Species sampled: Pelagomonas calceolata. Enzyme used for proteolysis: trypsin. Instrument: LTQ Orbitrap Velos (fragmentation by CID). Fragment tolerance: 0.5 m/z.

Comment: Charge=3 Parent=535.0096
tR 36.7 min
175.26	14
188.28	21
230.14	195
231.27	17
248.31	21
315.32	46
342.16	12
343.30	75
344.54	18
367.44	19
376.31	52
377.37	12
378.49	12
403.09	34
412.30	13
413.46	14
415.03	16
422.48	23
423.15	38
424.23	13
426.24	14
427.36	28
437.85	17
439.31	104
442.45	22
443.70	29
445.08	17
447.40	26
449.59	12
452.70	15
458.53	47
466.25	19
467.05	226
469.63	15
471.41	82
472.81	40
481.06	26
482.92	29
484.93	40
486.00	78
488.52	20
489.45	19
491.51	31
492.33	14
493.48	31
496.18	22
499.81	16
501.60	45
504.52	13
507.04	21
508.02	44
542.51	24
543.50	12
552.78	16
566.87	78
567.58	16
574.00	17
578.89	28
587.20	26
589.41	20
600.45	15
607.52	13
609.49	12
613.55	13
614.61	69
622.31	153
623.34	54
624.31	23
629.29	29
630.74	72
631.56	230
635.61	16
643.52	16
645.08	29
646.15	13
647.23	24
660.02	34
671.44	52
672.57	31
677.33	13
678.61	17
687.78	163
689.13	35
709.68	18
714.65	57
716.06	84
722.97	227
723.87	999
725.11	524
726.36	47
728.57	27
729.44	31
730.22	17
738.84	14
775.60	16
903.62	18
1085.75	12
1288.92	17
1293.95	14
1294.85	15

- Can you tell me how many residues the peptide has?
  9 amino acid residues.

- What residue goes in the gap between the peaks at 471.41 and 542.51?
  They sit 71.10 apart, and that matches alanine (A) (residue mass 71.04).

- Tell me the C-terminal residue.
  K, lysine.

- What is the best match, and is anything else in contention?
  [+229.1629]-IQAEGAAK[+229.1629]K[+229.1629]
Probability: 0.99

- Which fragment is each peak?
  315.32 -> a1; 343.30 -> b1; 376.31 -> y1; 377.37 -> y1 13C; 467.05 -> y5 2+; 471.41 -> b2; 542.51 -> b3; 566.87 -> y7 2+; 614.61 -> b8 2+; 622.31 -> y8-H2O 2+ or y8-NH3 2+; 671.44 -> b4; 728.57 -> b5

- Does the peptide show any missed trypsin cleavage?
  Total missed: 1 (after K8).